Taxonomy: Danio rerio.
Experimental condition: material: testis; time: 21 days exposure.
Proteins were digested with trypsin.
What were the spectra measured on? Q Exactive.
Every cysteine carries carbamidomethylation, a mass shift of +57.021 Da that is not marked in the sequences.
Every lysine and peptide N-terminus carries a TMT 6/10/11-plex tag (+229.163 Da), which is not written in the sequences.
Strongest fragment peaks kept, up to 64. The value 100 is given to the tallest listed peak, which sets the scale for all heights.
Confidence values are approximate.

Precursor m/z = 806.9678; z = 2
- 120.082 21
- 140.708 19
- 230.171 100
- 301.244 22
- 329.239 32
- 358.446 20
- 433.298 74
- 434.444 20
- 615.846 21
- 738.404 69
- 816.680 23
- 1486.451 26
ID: VFFDITIDGK
Confidence: 0.90
Molecular formula: C71[13C]8H123N13[15N]2O20 | Monoisotopic mass: 1611.9278 Da | Precursor error: -4.2 ppm | Intensity explained: 71% | Protein: Peptidyl-prolyl cis-trans isomerase (ppiab, Q6PC53) | Position in protein: 6-15 | Species: Danio rerio | Neutral mass: 1611.921 Da
Peak identities: 433.298 y2, 329.239 b1, 738.404 b4, 301.244 a1, 120.082 imm F, 230.171 cleaved tag